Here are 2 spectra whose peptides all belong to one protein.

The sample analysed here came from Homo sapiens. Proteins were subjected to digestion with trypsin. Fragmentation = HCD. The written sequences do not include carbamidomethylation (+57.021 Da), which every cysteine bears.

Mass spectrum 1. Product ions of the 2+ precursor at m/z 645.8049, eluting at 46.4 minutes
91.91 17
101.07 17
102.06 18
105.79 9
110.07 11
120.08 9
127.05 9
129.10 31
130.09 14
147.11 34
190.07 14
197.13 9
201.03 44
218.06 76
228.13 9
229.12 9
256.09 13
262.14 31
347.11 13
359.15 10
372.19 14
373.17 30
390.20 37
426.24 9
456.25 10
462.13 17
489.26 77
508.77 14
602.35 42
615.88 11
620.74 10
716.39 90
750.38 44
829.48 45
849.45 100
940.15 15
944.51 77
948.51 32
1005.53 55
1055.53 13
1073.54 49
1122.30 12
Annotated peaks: y1 +K 147.11 | y2 +D 262.14 | y3 +Q 390.20 | y4 +V 489.26 | y5 +I 602.35 | y6 +N 716.39 | y7 +L 829.48 | y8 +N(deam) 944.51 | y9 +E 1073.54 | b2 +GC 218.06 | b3 +E 347.11 | b4 +N(deam) 462.13 | y1-H2O 129.10 | y1-NH3 130.09 | y3-H2O 372.19 | y3-NH3 373.17 | y9-H2O 1055.53 | a2 190.07 | int(LN) 228.13 | int(N(deam)L) 229.12 | immonium Q 101.07 | immonium E 102.06
Peptide call: GCEN(deam)LNIVQDK (confidence 99%)

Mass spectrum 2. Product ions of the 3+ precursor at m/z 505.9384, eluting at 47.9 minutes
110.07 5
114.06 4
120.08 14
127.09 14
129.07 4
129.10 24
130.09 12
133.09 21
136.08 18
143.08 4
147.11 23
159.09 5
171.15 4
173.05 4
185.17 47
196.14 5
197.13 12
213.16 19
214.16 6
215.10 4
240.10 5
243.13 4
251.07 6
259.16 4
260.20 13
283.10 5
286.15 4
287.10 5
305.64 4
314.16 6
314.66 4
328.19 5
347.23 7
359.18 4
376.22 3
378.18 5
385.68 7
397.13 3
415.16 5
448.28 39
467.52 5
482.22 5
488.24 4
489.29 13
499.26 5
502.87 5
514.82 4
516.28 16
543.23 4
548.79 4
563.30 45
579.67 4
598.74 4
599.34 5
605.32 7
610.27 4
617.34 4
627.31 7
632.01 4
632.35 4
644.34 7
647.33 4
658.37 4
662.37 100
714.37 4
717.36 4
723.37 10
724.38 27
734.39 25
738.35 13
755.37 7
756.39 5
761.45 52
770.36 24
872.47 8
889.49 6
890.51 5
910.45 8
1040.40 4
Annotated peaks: y1 +K 147.11 | y2 +L 260.20 | y3 +S 347.23 | y4 +T 448.28 | y5 +D 563.30 | y6 +V 662.37 | y7 +V 761.45 | y8 +Q 889.49 | b2 +VL 213.16 | b3 +N(deam) 328.19 | b5 +GN 499.26 | b6 +Q 627.31 | b7 +Q 755.37 | y1-H2O 129.10 | y1-NH3 130.09 | y8-NH3 872.47 | b5-NH3 482.22 | b7-NH3 738.35 | a2 185.17 | int(N(deam)G) 173.05 | int(VD) 215.10 | int(N(deam)GN) 287.10 | int(N(deam)GNQ) 415.16
Peptide call: VLN(deam)GNQQVVDTSLK (confidence 98%)

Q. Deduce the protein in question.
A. FMR1-interacting protein NUFIP2 (NUFIP2, Q7Z417).

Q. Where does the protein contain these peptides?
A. VLNGNQQVVDTSLK (123-136), GCENLNIVQDK (233-243).

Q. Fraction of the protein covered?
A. The protein has 695 residues and they cover 25 of them (4%).